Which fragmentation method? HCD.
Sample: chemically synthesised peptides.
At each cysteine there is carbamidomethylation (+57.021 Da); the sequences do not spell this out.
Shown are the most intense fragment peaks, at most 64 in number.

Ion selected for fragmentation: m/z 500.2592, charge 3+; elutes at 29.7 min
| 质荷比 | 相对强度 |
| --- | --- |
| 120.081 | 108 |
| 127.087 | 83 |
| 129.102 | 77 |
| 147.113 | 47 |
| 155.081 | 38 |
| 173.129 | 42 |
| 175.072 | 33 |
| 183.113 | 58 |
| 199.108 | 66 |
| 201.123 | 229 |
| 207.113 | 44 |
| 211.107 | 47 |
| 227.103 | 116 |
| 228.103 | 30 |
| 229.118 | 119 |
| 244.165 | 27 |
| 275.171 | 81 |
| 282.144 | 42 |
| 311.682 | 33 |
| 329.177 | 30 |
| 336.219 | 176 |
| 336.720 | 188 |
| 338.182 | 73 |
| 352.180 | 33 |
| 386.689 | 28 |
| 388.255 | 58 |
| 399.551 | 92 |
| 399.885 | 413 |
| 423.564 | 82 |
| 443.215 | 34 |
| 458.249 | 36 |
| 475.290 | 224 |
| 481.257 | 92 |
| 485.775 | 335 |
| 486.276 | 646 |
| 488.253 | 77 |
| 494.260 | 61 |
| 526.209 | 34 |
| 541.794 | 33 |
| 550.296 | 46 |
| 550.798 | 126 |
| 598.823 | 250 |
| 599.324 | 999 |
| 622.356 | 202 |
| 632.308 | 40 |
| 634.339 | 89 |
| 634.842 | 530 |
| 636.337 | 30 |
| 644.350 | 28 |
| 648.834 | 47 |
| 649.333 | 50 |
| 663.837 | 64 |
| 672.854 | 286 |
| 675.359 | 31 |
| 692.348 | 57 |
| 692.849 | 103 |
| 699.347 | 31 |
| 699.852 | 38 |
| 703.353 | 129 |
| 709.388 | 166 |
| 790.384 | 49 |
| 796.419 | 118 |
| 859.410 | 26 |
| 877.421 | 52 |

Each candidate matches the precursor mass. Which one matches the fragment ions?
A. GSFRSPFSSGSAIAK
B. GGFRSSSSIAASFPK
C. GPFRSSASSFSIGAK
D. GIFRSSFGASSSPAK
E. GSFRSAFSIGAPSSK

Best fit: C
Count the b and y ions that match: 2 for A, 2 for B, 15 for C, 1 for D and 1 for E.

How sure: confident
Interpreted peaks:
- y1+, 147.113
- y3+, 275.171
- y4+, 388.255
- y5+, 475.290
- y6+, 622.356
- y6++, 311.682
- y7+, 709.388
- y8+, 796.419
- y13++, 672.854
- b2+, 155.081
- b4+, 458.249
- b7+, 703.353
- b7++, 352.180
- b8+, 790.384
- b9+, 877.421
- y1-H2O+, 129.102
- y2-NH3+, 201.123
- b8-H2O++, 386.689
- b9-H2O+, 859.410
- a2+, 127.087
- a7+, 675.359
- p-H2O+++, 494.260
- int. SS, 175.072
- F immonium, 120.081